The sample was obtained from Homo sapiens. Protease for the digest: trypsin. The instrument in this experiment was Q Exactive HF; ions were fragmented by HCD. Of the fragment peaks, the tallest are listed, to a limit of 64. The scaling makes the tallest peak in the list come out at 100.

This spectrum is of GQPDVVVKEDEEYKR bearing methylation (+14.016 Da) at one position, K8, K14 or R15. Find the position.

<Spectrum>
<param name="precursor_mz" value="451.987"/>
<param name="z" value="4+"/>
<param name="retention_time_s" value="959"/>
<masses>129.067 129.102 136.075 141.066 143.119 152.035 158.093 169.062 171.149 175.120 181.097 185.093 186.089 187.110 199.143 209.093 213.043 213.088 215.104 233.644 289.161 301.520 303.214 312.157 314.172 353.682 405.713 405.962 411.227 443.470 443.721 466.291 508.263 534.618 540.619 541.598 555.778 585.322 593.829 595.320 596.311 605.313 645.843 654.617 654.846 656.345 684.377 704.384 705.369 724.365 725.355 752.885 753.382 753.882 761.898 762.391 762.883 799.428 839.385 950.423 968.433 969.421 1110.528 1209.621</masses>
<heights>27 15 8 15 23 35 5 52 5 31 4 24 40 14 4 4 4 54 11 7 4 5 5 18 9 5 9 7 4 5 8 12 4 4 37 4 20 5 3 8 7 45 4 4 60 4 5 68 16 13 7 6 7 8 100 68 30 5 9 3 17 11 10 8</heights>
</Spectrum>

Evidence: y5 at 724.365, y6 at 839.385 and y7 at 968.433. Fits K8. Does not fit K14. The fragment evidence, y1 at 175.120, y5 at 724.365 and y7 at 968.433, agrees with K8 but not with R15. Position of the modification: K8. Written out: GQPDVVVK(me)EDEEYKR.

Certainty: 90%
Peaks accounted for: y12^2 at 761.90, y11^2 at 704.38, y10^2 at 654.85, int PD at 213.09, b2-NH3 at 169.06, y9^2 at 605.31, b2 at 186.09, y13^3 at 540.62, y1 at 175.12, int PD-CO at 185.09, y8^2 at 555.78, int PDV at 312.16, y7 at 968.43, int DV-CO at 187.11, y5 at 724.37, int DV at 215.10, y8 at 1110.53, int DVV at 314.17, y13^4 at 405.71, y6 at 839.39, Y immonium at 136.08, y12-NH3^2 M+1 at 753.88, y4 at 595.32, y9 at 1209.62, y3^2 at 233.64, y12-NH3^2 at 753.38, b6 at 596.31, y13^4 M+1 at 405.96, y12-H2O^2 at 752.89, a2 at 158.09, y2 at 303.21, y5-H2O^2 at 353.68, int VV-CO at 171.15, int VV at 199.14, y12^3 at 508.26, y4-H2O^2 at 289.16, int PDVV at 411.23, y10-H2O^2 at 645.84, y7-H2O at 950.42